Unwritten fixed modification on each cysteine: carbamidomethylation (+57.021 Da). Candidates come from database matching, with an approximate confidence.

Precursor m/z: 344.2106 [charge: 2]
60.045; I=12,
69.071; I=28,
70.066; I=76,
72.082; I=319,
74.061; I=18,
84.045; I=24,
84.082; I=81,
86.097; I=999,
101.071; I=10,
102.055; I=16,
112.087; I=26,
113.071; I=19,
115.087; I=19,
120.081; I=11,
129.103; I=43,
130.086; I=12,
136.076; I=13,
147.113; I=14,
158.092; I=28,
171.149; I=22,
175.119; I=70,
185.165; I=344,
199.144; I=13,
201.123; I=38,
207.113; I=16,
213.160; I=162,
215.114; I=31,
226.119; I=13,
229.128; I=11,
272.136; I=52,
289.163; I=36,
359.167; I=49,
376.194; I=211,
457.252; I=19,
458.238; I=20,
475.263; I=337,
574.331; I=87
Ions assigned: immonium S = 60.045, immonium V = 72.082, immonium L/I = 86.097, immonium R-NH3 = 112.087, y1-NH3 = 158.092, VV-CO internal = 171.149, y1 = 175.119, a2 = 185.165, VV internal = 199.144, b2 = 213.160, y2-NH3 = 215.114, y5-H2O 2+ = 229.128, y3-NH3 = 272.136, y3 = 289.163, y4-NH3 = 359.167, y4 = 376.194, y5-H2O = 457.252, y5-NH3 = 458.238, y5 = 475.263, y6 = 574.331
Sequence: IVVSGGR
Estimated confidence: 0.50
Alternative assignments: LVVSGGR (confidence 0.50)
These differ only by I and L, which have the same mass.
Precursor neutral mass: 686.407 Da

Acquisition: The enzyme used for digestion was trypsin. The fragmentation method was HCD, and the measurements were made on Q Exactive HF.